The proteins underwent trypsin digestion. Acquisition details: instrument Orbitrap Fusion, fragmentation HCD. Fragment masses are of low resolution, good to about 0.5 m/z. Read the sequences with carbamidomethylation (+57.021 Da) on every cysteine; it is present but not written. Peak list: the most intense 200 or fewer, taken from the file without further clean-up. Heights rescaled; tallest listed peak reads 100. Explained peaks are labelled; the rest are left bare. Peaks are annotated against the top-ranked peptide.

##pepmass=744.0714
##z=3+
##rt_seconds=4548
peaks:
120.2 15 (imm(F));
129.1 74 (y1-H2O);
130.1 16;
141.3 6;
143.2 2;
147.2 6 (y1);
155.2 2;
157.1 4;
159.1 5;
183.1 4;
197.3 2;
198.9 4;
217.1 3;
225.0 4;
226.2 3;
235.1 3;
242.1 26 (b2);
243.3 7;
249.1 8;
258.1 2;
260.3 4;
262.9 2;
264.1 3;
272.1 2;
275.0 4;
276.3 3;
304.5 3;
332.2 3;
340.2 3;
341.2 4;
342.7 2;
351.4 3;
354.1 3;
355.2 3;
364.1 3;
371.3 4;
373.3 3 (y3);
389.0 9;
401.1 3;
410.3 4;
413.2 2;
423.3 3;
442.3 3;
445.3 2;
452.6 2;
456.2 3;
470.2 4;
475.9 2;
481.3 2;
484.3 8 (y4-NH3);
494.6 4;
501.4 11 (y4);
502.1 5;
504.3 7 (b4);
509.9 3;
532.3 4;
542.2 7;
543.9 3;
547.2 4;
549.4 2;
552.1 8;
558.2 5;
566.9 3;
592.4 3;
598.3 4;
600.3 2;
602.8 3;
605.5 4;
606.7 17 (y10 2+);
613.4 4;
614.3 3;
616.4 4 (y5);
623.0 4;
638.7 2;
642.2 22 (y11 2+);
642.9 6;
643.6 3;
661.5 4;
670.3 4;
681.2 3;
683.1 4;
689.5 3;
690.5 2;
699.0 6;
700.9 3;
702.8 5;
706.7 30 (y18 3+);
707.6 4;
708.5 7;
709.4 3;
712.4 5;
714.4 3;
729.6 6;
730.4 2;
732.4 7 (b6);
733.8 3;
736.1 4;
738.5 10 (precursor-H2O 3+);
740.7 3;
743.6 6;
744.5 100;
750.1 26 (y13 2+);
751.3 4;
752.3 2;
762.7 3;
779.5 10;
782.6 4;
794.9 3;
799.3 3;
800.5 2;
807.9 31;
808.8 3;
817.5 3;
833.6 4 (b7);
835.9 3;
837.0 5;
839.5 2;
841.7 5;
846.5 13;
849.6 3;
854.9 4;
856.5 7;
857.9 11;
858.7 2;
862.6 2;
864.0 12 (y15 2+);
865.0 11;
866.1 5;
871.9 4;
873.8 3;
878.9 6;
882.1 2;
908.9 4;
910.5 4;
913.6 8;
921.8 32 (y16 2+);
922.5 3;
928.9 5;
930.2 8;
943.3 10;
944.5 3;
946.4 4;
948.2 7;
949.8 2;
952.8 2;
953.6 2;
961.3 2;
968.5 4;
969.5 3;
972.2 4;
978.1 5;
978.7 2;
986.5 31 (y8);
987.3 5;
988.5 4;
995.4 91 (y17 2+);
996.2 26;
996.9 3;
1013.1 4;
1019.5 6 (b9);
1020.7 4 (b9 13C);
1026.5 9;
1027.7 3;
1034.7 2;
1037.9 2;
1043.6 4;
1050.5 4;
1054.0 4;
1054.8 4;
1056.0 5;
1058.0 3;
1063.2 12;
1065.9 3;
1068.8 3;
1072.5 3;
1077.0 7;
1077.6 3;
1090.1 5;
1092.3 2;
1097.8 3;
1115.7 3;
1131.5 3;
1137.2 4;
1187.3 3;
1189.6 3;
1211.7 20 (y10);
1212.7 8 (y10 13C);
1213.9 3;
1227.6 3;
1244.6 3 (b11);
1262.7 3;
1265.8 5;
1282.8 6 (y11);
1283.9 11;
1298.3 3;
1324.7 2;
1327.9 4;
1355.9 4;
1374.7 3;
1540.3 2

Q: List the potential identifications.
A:
1. LKFDLDTDAPQEKLDQLLK (prob. 99%)

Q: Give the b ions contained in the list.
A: b2, b4, b6, b7, b9 and b11.

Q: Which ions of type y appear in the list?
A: y1, y3, y4, y5, y8, y10, y11, y13, y15, y16, y17 and y18.

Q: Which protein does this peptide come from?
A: OsmC family protein (BK022_15310, A0A1S1NZ19), residues 126 to 144.